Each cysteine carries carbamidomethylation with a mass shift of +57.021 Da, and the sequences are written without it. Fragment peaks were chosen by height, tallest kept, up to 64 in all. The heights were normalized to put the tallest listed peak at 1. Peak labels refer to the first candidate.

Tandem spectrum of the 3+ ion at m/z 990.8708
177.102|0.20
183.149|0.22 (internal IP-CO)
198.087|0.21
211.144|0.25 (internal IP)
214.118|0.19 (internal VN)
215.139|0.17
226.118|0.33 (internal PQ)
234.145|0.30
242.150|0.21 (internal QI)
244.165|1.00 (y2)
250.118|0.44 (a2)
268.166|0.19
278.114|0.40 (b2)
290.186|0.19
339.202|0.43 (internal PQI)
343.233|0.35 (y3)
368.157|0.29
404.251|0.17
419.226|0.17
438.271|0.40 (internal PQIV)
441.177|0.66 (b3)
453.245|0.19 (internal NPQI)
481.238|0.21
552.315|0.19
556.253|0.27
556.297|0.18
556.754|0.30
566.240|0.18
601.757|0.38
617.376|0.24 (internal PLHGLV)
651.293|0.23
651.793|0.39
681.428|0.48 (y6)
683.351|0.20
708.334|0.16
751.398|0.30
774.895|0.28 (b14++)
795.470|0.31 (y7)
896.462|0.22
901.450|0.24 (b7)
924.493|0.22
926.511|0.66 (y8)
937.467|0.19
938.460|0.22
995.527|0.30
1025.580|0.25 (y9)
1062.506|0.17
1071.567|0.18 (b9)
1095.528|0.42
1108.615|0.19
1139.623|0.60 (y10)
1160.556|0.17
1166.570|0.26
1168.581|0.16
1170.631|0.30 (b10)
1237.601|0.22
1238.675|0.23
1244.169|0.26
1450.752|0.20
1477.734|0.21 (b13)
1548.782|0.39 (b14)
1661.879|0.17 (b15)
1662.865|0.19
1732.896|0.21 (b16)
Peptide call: NYYIPLHGLVSYGALAVNVMNPQIVPK (0.99)
Elemental formula: C139H216N34O36S
Monoisotopic mass: 2969.5837 Da
Precursor mass error: +2.3 ppm
Explained intensity: 53%
Backbone bonds with an ion: 16 of 26
From protein: GEO09659p1 (Dmel\CG13220, Q6NP72)
Residues: 28-54
Peptide ends: one end was not made by the enzyme
Order not shown by the fragments: N1-Y2, I4-H7, G8-L9, S11-G13, P22-I24, P26-K27

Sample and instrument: organism=Drosophila melanogaster. The proteins underwent trypsin digestion. Peptides were fragmented with HCD and the spectra were recorded on Orbitrap Eclipse.